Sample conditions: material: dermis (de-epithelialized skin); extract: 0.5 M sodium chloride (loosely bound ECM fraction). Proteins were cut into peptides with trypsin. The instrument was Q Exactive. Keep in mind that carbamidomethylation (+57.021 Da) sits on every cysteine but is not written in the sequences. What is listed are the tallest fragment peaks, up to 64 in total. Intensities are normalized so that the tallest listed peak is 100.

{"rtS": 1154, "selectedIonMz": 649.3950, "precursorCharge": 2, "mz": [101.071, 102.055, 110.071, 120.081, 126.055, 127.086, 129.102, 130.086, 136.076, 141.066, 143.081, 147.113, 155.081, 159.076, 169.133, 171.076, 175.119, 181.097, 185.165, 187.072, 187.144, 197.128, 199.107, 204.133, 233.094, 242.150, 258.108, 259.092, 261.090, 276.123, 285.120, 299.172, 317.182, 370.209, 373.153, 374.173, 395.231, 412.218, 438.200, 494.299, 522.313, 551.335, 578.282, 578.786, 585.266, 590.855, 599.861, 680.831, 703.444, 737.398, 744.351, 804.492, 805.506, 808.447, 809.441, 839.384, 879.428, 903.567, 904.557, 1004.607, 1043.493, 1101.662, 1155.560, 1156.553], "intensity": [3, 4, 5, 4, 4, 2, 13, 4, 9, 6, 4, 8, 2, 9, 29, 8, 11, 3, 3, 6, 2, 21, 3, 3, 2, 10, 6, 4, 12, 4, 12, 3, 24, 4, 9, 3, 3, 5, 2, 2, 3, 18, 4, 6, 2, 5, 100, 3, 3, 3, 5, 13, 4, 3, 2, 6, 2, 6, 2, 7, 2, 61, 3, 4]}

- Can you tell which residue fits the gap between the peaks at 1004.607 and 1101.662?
  It works out to 97.055, which fits proline (P) (residue mass 97.053).

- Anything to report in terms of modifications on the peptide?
  Negative.

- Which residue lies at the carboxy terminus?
  Arginine (R).

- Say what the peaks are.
  y1 +R: 175.12
y6: 703.44
y7 +T: 804.49
y8 +V: 903.57
y9 +T: 1004.61
y10 +P: 1101.66
y10^2: 551.34
y11^2 +P: 599.86
b2 +VP: 197.13
b4 +PT: 395.23
b5 +V: 494.30
y11-H2O^2: 590.86
a2: 169.13
int PT-H2O: 181.10
int PT: 199.11

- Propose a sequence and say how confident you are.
  VPPTVTSTVLKR
Conf.: very high

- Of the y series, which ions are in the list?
  y1, y6, y7, y8, y9, y10 and y11.